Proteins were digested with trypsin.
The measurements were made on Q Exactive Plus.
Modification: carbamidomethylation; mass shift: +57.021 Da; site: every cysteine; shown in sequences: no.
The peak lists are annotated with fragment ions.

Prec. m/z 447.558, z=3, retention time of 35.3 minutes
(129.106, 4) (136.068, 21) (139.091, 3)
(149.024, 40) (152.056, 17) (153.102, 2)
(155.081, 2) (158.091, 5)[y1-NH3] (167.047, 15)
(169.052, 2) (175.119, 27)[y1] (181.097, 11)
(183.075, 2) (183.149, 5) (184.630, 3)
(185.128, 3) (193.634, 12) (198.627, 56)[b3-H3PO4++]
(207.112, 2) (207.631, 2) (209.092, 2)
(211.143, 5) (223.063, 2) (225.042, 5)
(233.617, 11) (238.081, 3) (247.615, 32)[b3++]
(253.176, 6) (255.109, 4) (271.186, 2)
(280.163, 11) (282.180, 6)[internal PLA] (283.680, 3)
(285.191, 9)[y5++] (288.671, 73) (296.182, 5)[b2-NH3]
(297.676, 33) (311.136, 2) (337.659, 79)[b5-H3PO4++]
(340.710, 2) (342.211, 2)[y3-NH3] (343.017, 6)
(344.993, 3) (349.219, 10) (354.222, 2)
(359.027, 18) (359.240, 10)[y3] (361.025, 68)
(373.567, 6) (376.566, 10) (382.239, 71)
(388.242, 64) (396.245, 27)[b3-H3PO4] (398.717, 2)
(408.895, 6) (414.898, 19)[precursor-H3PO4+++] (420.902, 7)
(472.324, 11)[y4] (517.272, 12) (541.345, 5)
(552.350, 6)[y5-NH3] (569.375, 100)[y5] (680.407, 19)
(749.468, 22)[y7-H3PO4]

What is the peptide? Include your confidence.
RRT[Phospho]PT[Phospho]PLALR (almost certain, 99%)

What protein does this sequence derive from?
Ankyrin-1 (ANK1, P16157), residues 1376 to 1385.

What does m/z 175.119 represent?
Identity of m/z 175.119: y1 - the last residue (R), charge 1+.

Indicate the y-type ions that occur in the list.
y1, y3, y4 and y5.